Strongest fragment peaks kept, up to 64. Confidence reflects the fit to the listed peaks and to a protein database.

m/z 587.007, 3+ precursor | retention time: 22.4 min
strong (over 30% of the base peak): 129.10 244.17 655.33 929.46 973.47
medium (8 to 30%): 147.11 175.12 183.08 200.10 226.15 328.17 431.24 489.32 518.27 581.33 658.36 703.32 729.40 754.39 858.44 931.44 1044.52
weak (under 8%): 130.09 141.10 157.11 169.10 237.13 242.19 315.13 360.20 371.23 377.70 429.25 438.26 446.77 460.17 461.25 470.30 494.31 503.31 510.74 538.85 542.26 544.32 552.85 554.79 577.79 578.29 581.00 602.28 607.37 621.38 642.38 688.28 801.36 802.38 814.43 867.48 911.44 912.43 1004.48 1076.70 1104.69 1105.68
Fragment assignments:
- y1 +R, 175.12
- y4 +GTQ, 461.25
- y5 +G, 518.27
- y6 +H, 655.33
- y6²⁺, 328.17
- y7 +V, 754.39
- y7²⁺, 377.70
- y8 +L, 867.48
- b8²⁺, 446.77
- b9²⁺ +L, 503.31
- b10 +V, 1104.69
- b10²⁺, 552.85
- b11²⁺ +H, 621.38
- y1-H2O, 157.11
- b2-NH3, 237.13
- b8-NH3²⁺, 438.26
- b9-H2O²⁺, 494.31
- a10, 1076.70
- prec-H2O³⁺, 581.00
- prec-NH3³⁺, 581.33
Candidate: RPLKPATQLVHGGTQR
Est. probability: 0.90
Calculated mass: 1758.0013 Da; Observed mass: 1757.999 Da; Order not shown by the fragments: R1-Q8, G13-Q15
Probably mixed in: AQDEANLANAR/2 at m/z 586.79, with b2 200.10, b3 315.13, y3 360.20, y4 431.24, y5 544.32, y6 658.36, y7 729.40, y8 858.44, y9 973.47

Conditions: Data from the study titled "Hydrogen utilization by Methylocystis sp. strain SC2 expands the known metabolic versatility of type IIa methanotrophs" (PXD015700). Species: Methylocystis hydrogenophila. Proteolytic enzyme: trypsin. Tandem mass spectra were obtained on Q Exactive.